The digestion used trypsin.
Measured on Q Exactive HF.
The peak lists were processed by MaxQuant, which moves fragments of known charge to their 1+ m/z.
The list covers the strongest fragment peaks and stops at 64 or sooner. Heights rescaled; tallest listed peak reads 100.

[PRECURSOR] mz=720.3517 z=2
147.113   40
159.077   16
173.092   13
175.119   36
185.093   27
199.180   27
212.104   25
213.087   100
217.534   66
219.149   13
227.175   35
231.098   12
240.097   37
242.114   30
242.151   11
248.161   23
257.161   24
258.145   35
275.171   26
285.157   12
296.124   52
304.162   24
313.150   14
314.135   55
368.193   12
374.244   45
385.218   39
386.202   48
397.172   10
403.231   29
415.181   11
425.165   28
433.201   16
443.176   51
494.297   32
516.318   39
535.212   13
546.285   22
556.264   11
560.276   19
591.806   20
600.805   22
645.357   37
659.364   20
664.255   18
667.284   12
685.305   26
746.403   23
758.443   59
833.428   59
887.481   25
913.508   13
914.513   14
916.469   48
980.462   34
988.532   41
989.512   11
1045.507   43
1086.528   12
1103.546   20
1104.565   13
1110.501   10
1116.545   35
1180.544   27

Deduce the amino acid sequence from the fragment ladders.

For the precursor at m/z 720.3517 in charge state 2+, the neutral mass is 1438.689 Da.

For the y series, read from the C-terminus and start from water plus a proton (19.018):
y1 147.113: +128.095 = K
y2 275.171: +128.058 = Q
y3 403.231: +128.060 = Q
y4 516.318: +113.087 = L/I
y5 645.357: +129.039 = E
y6 758.443: +113.086 = L/I
y7 887.481: +129.038 = E
y8 988.532: +101.051 = T
y9 1103.546: +115.014 = D
From the last y ion to the intact peptide (MH+): 336.15 = a gap, left open

Partial sequence: [336.15 Da]DTELELQQK. Any L could be I.

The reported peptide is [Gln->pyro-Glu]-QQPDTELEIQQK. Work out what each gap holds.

[Gln->pyro-Glu]-QQP accounts for the 336.15 gap (calc. 336.143).
The whole peptide comes to 1438.694 Da, against 1438.689 measured.

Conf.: near certain, 99%
Peak identities:
- 758.443: y6
- 314.135: int. PDT
- 296.124: int. PDT-18
- 443.176: int. PDTE
- 386.202: y3-17
- 988.532: y8
- 147.113: y1
- 385.218: y3-18
- 516.318: y4
- 240.097: b2
- 645.357: y5
- 258.145: y2-17
- 403.231: y3
- 275.171: y2
- 685.305: int. PDTELE
- 887.481: y7
- 212.104: a2
- 257.161: y2-18
- 600.805: y10(2+)
- 1103.546: y9
- 591.806: y10-18(2+)
- 664.255: b6-18
- 535.212: b5-18
- 1086.528: y9-17
- 556.264: int. PDTEL